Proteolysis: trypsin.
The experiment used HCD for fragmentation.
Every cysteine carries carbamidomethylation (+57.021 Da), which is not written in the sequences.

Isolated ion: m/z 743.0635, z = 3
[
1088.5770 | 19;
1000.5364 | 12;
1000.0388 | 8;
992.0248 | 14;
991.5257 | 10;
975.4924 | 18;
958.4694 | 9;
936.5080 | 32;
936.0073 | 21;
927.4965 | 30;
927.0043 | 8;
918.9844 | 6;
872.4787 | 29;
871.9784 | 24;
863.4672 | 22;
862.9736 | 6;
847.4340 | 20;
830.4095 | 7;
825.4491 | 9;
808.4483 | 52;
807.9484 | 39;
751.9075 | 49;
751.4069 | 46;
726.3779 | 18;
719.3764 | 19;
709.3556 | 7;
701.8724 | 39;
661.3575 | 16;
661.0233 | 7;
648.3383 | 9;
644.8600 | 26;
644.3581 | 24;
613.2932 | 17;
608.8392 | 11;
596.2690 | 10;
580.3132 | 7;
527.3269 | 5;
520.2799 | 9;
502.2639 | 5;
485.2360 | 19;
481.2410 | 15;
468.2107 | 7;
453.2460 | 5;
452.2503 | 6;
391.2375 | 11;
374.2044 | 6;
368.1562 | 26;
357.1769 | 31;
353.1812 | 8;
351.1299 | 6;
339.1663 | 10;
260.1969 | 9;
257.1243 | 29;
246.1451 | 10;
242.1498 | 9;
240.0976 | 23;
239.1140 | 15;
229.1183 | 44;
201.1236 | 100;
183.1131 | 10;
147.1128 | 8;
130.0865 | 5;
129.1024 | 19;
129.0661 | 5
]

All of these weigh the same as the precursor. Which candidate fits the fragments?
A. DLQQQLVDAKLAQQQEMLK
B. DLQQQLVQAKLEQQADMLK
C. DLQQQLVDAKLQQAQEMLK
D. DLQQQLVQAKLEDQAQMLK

Result: C, DLQQQLVDAKLQQAQEMLK. Matched b and y ions: 22 for A, 17 for B, 24 for C and 16 for D.

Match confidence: almost certain, 99%
Fragment assignments:
- 147.1128: y1+
- 260.1969: y2+
- 391.2375: y3+
- 520.2799: y4+
- 648.3383: y5+
- 719.3764: y6+
- 847.4340: y7+
- 975.4924: y8+
- 1088.5770: y9+
- 608.8392: y10++
- 644.3581: y11++
- 701.8724: y12++
- 751.4069: y13++
- 807.9484: y14++
- 871.9784: y15++
- 936.0073: y16++
- 1000.0388: y17++
- 229.1183: b2+
- 357.1769: b3+
- 485.2360: b4+
- 613.2932: b5+
- 726.3779: b6+
- 825.4491: b7+
- 918.9844: b16++
- 129.1024: y1-H2O+
- 130.0865: y1-NH3+
- 830.4095: y7-NH3+
- 958.4694: y8-NH3+
- 862.9736: y15-H2O++
- 863.4672: y15-NH3++
- 927.0043: y16-H2O++
- 927.4965: y16-NH3++
- 991.5257: y17-NH3++
- 339.1663: b3-H2O+
- 468.2107: b4-NH3+
- 596.2690: b5-NH3+
- 709.3556: b6-NH3+
- 201.1236: a2+
- 242.1498: int. LQ
- 257.1243: int. QQ
- 644.8600: y11++ M+1
- 751.9075: y13++ M+1
- 808.4483: y14++ M+1
- 872.4787: y15++ M+1
- 936.5080: y16++ M+1
- 992.0248: y17-NH3++ M+1
- 1000.5364: y17++ M+1